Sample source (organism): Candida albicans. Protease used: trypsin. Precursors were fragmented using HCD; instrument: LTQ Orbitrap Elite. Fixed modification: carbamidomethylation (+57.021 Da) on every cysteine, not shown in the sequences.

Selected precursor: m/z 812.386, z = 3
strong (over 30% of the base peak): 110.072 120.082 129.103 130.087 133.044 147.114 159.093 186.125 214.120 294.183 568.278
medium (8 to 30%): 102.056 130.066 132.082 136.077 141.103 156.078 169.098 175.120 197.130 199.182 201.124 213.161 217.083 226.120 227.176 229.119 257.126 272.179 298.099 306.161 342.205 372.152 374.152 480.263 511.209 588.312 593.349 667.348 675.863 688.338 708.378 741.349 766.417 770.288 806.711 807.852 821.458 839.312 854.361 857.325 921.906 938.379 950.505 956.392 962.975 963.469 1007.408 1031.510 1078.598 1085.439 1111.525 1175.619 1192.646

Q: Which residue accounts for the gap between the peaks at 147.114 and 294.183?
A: Measured gap 147.069 versus residue mass 147.068: a match to phenylalanine (F).

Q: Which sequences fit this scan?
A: NVCHGSDSVESANKEIDLWFK [confident]

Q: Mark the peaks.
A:
ion	m/z
immonium E	102.056
immonium H	110.072
immonium F	120.082
y_1-H2O	129.103
y_1-NH3	130.087
immonium C(cam)	133.044
y_1	147.114
immonium W	159.093
a_2	186.125
int. VE-CO	201.124
b_2	214.120
int. ES	217.083
int. VE	229.119
y_2	294.183
int. CH	298.099
int. IDL	342.205
b_3	374.152
y_3	480.263
b_4	511.209
y_9-NH3^2	588.312
y_4	593.349
y_11-NH3^2	667.348
y_11^2	675.863
y_5	708.378
y_19^3	741.349
b_7	770.288
prec-NH3^3	806.711
b_15^2	807.852
y_6	821.458
b_8-H2O	839.312
b_8	857.325
b_17^2	921.906
b_9-H2O	938.379
y_7	950.505
b_9	956.392
y_17^2	962.975
y_17^2+i	963.469
y_18^2	1031.510
y_8	1078.598
b_10	1085.439
y_19^2	1111.525
y_9-NH3	1175.619
y_9	1192.646